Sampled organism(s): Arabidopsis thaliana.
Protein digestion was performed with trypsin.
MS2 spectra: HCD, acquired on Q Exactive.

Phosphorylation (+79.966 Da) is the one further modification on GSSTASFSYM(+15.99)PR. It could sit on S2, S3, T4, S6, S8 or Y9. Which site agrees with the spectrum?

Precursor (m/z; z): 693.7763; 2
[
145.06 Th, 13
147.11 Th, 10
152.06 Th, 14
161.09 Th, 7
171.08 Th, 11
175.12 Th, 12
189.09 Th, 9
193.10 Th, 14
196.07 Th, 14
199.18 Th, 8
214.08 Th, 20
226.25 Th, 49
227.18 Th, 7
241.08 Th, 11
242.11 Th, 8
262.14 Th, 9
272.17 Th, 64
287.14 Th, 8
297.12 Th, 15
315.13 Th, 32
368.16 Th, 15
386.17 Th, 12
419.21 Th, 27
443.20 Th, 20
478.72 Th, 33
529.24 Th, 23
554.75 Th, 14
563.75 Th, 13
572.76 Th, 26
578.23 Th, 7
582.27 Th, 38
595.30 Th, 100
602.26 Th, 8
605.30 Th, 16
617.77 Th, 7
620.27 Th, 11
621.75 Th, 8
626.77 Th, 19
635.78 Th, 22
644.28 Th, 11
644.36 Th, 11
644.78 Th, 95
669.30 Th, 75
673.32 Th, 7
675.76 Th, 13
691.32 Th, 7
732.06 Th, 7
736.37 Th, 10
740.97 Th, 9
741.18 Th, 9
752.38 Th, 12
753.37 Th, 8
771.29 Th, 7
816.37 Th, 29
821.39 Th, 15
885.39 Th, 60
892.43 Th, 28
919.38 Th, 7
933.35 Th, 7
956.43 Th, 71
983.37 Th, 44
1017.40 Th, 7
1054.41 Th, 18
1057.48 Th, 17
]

The site that agrees with y7 at 983.37 and y8 at 1054.41 is S6 and not T4. Judged by y5 at 669.30 and y6 at 816.37, the fit is to S6 and not to S8. ion(s): y9++ at 578.23, y7 at 983.37 and y8 at 1054.41 | fits: S6 | does not fit: S3. The peptide is GSSTAS(+79.97)FSYM(+15.99)PR, with the modification on S6.

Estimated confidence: 99%
Identified fragments:
mz,ion
145.06,b2
161.09,internal-ST-CO
171.08,internal-ST-H2O
175.12,y1
189.09,internal-ST
214.08,b3-H2O
272.17,y2
315.13,b4-H2O
386.17,b5-H2O
419.21,y3
443.20,y7-H3PO4++
478.72,y8-H3PO4++
529.24,y9-H3PO4++
572.76,y10-H3PO4++
578.23,y9++
582.27,y4
605.30,y5-CH4SO
620.27,b7-H3PO4
621.75,y10++
644.78,p-H3PO4++
669.30,y5
752.38,y6-CH4SO
816.37,y6
885.39,y7-H3PO4
919.38,y7-CH4SO
956.43,y8-H3PO4
983.37,y7
1017.40,b10-H3PO4
1054.41,y8
1057.48,y9-H3PO4